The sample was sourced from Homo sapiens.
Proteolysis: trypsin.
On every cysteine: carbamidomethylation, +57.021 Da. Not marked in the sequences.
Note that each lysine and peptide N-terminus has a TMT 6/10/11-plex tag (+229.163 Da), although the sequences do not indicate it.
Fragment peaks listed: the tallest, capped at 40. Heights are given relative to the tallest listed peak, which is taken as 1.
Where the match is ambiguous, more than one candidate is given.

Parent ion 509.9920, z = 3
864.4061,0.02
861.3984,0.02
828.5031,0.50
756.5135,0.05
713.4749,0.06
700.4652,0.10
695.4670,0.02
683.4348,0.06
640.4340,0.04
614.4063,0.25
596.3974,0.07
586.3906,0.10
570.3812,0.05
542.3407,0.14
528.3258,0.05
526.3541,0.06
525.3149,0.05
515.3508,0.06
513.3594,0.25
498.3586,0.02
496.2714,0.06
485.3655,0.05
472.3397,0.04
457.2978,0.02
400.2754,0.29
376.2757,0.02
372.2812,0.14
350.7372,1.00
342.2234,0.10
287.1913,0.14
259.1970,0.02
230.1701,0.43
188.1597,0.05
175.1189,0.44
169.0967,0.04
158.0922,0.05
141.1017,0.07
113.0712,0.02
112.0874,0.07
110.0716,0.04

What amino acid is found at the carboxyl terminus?
R (arginine).

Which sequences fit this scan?
1. GLLTVDPAKR (secure, 99%)

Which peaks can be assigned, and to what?
immonium R-NH3 at 112.09 | PA-CO internal at 141.10 | y1-NH3 at 158.09 | PA internal at 169.10 | y1 at 175.12 | intact tag at 230.17 | a1 at 259.20 | b1 at 287.19 | y4-NH3(2+) at 342.22 | y4(2+) at 350.74 | a2 at 372.28 | b2 at 400.28 | a3 at 485.37 | b3 at 513.36 | y2-NH3 at 515.35 | PAK internal at 526.35 | y3-NH3 at 586.39 | b4-H2O at 596.40 | b4 at 614.41 | y4-NH3 at 683.43 | b5-H2O at 695.47 | y4 at 700.47 | b5 at 713.47 | b6 at 828.50

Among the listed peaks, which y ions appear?
y1 and y4.